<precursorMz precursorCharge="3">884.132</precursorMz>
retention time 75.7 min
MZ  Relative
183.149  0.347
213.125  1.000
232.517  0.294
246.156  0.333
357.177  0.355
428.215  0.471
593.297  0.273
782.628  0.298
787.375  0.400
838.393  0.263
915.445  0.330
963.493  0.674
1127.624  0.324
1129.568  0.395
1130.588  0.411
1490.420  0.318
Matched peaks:
ion	m/z
y2	246.156
y5	593.297
y7	787.375
y8	915.445
y10	1129.568
y17++	963.493
y6-NH3++	357.177
int AGEK[Acetyl]	428.215
Rank 1: IAAGEK[Acetyl]IPLSQEEITLQGHAFEAR - 80% / [Acetyl]-IAAGEKIPLSQEEITLQGHAFEAR - 10%
Localization is not certain.
Source protein: Methylcrotonoyl-CoA carboxylase subunit alpha, mitochondrial (MCCC1, Q96RQ3) | Location: 362-385 | Organism: Homo sapiens | Neutral mass: 2649.374 Da

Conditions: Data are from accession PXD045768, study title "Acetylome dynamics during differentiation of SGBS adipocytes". The sample material stems from Homo sapiens. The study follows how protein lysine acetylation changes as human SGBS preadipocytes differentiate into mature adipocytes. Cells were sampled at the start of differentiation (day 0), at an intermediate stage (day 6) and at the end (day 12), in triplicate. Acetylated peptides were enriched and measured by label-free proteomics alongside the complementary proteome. The sample: strain: SGBS; material: differentiating adipocytes (cells); treatment: adipogenic differentiation; extract: acetyl-lysine immunoaffinity enriched peptides. The protease used was trypsin. Instrument = Q Exactive HF.